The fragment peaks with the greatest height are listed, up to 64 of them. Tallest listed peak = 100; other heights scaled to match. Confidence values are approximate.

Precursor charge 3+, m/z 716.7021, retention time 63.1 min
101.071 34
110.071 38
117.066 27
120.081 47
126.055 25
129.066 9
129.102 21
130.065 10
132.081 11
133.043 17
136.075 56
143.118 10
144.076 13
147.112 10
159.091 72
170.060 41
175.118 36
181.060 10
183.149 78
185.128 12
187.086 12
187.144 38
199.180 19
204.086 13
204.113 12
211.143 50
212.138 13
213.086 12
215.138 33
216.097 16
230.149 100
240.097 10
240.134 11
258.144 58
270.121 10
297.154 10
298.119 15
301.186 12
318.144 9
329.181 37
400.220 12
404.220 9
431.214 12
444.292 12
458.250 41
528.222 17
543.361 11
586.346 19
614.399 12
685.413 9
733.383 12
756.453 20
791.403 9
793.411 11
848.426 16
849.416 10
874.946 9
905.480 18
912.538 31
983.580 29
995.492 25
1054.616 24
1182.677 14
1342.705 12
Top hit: (+57.02)-SLAAYTAAC(+57.02)QAAGVAVKPWR (likely)
Labelled peaks:
101.071 34 imm Q
110.071 38 ?
117.066 27 a1
120.081 47 ?
126.055 25 ?
129.066 9 AG internal
129.102 21 ?
130.065 10 ?
132.081 11 ?
133.043 17 imm C(cam)
136.075 56 imm Y
143.118 10 ?
144.076 13 ?
147.112 10 ?
159.091 72 imm W
170.060 41 ?
175.118 36 y1
181.060 10 ?
183.149 78 ?
185.128 12 LA internal
187.086 12 ?
187.144 38 ?
199.180 19 ?
204.086 13 ?
204.113 12 ?
211.143 50 ?
212.138 13 ?
213.086 12 ?
215.138 33 ?
216.097 16 ?
230.149 100 a2
240.097 10 ?
240.134 11 b2-H2O
258.144 58 b2
270.121 10 ?
297.154 10 ?
298.119 15 ?
301.186 12 a3
318.144 9 ?
329.181 37 b3
400.220 12 b4
404.220 9 ?
431.214 12 ?
444.292 12 ?
458.250 41 y3
528.222 17 ?
543.361 11 ?
586.346 19 y4
614.399 12 ?
685.413 9 y5
733.383 12 ?
756.453 20 y6
791.403 9 ?
793.411 11 y15++
848.426 16 ?
849.416 10 ?
874.946 9 y16++
905.480 18 ?
912.538 31 y8
983.580 29 y9
995.492 25 ?
1054.616 24 y10
1182.677 14 y11
1342.705 12 y12

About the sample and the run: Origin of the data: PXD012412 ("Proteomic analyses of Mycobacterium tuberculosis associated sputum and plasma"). The study covers Mycobacterium tuberculosis and Homo sapiens. Experimental condition: extract: FASP tryptic digest. The peptides result from digestion with trypsin. Peptides were fragmented with HCD and the spectra were recorded on Q Exactive.